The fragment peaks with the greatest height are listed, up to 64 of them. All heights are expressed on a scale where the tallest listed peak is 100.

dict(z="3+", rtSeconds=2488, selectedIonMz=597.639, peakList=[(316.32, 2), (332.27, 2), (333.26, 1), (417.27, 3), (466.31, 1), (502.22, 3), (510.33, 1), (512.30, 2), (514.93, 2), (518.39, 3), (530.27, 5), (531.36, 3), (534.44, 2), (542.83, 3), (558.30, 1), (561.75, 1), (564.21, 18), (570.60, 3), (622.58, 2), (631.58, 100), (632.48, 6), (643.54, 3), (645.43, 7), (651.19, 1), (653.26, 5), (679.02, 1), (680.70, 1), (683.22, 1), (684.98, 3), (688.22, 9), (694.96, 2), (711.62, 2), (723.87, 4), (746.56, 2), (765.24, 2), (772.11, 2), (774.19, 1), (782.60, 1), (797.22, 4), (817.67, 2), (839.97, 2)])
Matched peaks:
| m/z | ion |
|---|---|
| 417.27 | b4 |
| 512.30 | b5-H2O |
| 518.39 | y5 |
| 530.27 | b5 |
| 531.36 | b5 isotope |
| 534.44 | y10^2 |
| 564.21 | y16^3 |
| 631.58 | y6 or y12^2 |
| 688.22 | y13^2 |
| 797.22 | y15^2 |
Best match: TPM(+15.99)AIPPSYADLGKSAR - 0.99
Modifications: oxidation on M3 | Chemical formula: C78H127N21O25S | Share of listed intensity explained: 68% | Bonds covered: 6 of 16 | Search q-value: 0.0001 | Protein match: Non-selective voltage-gated ion channel VDAC2 (VDAC2, A0A8V0ZV58) | Protein positions: 32-48 | Protein's organism: Gallus gallus | Measured neutral mass: 1789.895 Da | Stretches of unproven order: M3-A4, S8-L12, G13-R17

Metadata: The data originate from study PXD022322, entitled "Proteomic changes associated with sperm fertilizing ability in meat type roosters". Organism of origin: Gallus gallus. Recorded for this sample: material: spermatozoa. The proteins had been digested by trypsin. Data acquired on LTQ Orbitrap Velos. Fragment masses are of low resolution, good to about 0.5 m/z.